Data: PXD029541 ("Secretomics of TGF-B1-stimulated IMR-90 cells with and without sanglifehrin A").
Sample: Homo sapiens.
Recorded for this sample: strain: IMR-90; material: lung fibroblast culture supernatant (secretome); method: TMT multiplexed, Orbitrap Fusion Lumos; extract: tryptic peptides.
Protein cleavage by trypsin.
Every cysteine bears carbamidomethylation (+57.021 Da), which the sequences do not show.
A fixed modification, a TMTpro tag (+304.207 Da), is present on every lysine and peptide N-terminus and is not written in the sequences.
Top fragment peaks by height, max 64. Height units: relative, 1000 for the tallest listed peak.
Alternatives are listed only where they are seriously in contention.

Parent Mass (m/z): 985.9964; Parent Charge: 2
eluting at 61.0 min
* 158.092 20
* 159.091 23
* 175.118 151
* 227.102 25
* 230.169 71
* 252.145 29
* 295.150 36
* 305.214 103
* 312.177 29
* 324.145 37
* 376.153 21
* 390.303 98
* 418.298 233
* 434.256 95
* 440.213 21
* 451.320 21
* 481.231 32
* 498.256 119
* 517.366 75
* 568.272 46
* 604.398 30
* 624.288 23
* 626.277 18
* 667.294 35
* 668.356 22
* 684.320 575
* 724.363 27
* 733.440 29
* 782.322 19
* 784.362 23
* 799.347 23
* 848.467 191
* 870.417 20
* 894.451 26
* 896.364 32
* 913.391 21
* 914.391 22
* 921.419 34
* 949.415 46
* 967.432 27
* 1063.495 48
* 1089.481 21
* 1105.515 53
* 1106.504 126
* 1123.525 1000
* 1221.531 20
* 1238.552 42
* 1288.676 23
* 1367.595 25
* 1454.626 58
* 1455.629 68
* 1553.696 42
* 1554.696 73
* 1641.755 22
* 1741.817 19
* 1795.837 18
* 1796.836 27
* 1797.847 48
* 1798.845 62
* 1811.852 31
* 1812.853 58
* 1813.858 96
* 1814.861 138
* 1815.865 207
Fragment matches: 175.118 y1+, 312.177 y2+, 498.256 y3+, 684.320 y5+, 799.347 y6+, 913.391 y7+, 1123.525 y9+, 1238.552 y10+, 1367.595 y11+, 1454.626 y12+, 1553.696 y13+, 418.298 b1+, 517.366 b2+, 604.398 b3+, 733.440 b4+, 848.467 b5+, 158.092 y1-NH3+, 295.150 y2-NH3+, 481.231 y3-NH3+, 667.294 y5-NH3+, 782.322 y6-NH3+, 896.364 y7-NH3+, 1105.515 y9-H2O+, 1106.504 y9-NH3+, 1221.531 y10-NH3+, 390.303 a1+, 324.145 int(WH), 440.213 int(DPIN), 626.277 int(PINDGE), 159.091 immonium W, 305.214 tag ion, 914.391 y7+ isotope, 1455.629 y12+ isotope, 1554.696 y13+ isotope
Proposed sequence: LVSEDPINDGEWHR
Certainty: 99%
Modified residues: only the fixed ones | Elemental formula: C80[13C]7H132N22[15N]2O28 | Calculated monoisotopic mass: 1969.9818 Da | Precursor mass error: -1.8 ppm | Share of listed intensity explained: 72% | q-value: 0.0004 | Protein: Basement membrane-specific heparan sulfate proteoglycan core protein (HSPG2, P98160) | Position in protein: 4282-4295 | Taxon: Homo sapiens | Measured neutral mass: 1969.978 Da | Stretches of unproven order: P6-I7, G10-E11